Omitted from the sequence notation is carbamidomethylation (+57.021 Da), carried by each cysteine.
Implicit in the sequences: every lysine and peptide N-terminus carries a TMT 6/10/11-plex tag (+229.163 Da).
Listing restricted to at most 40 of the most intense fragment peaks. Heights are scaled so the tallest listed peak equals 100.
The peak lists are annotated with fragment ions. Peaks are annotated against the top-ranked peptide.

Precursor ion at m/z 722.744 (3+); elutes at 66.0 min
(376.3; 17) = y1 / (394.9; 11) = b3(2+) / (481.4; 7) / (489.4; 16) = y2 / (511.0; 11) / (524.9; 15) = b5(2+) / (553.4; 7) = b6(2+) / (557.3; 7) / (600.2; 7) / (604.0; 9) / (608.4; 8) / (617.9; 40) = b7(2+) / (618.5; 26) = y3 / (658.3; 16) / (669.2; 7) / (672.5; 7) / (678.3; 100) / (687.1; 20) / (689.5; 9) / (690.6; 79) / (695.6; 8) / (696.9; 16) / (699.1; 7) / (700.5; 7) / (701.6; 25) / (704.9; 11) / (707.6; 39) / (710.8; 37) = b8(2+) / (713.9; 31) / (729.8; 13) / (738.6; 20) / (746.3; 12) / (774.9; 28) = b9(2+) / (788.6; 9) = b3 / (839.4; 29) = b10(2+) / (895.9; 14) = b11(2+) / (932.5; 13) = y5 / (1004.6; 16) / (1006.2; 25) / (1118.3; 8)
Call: KSNPYGEWQEIK [0.99]
PTMs: only the fixed ones
Elemental formula: C91[13C]12H159N20[15N]3O27
Theoretical neutral mass: 2165.2089 Da
Matched intensity: 33%
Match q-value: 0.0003
Species: Homo sapiens
Precursor neutral mass: 2165.210 Da
Residues whose order the peaks leave open: K1-N3, P4-Y5

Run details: Species: Homo sapiens. Sample details: run type: fraction series; material: hiPSC-derived pancreatic endocrine cells and adult pancreatic islets (mixed in TMT pool); extract: basic pH reversed-phase peptide fraction. The protease used was trypsin. Setup: Orbitrap Fusion, CID. Fragment tolerance: 0.5 m/z.